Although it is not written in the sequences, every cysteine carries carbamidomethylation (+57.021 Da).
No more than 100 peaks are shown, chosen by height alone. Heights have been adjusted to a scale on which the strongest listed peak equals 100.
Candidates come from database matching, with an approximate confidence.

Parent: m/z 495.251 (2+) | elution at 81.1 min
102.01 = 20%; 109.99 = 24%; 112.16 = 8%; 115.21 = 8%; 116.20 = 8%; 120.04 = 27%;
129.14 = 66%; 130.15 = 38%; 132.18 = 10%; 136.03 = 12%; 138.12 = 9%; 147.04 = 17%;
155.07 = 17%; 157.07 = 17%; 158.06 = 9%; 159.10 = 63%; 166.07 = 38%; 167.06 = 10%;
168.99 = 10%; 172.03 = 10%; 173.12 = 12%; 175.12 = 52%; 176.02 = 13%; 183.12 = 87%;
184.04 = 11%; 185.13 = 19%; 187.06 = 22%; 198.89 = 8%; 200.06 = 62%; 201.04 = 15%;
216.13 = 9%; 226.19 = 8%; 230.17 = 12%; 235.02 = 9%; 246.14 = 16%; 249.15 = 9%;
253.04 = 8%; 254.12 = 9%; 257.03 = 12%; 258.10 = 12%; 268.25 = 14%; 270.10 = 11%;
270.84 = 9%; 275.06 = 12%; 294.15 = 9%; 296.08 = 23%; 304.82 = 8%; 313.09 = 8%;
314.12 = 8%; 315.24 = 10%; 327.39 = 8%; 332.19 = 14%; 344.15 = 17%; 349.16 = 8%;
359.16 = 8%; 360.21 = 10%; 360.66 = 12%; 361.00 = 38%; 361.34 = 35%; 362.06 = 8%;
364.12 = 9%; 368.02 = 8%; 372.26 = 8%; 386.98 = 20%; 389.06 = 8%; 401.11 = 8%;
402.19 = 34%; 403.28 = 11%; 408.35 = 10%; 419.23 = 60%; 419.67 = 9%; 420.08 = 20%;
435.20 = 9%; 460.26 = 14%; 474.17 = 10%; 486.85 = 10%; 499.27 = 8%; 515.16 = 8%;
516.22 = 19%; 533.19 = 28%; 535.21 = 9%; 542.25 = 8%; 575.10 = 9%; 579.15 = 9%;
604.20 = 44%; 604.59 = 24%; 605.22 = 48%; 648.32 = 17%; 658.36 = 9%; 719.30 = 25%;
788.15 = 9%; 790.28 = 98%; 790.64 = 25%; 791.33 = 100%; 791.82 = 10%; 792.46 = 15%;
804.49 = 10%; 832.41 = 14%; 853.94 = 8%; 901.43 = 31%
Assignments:
- F immonium, 120.04
- y1-H2O, 157.07
- W immonium, 159.10
- a2, 172.03
- y1, 175.12
- b2-NH3, 183.12
- b2, 200.06
- b3-H2O, 368.02
- y3-H2O, 401.11
- y3, 419.23
- y4, 533.19
- y5, 604.20
- y6, 790.28
Sequences that fit: {"AQWANPFR": "99%"}
Modified residues: none
Chemical formula: C46H64N14O11
Monoisotopic mass: 988.4879 Da
Cleavages seen: 5 of 7
Protein match: Thyroxine-binding globulin (Serpina7, P61939)
Residues: 211-218
Protein's organism: Mus musculus

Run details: Species of origin: Mus musculus. Enzyme used for proteolysis: trypsin. The fragment scans are low resolution (about ±0.5 m/z).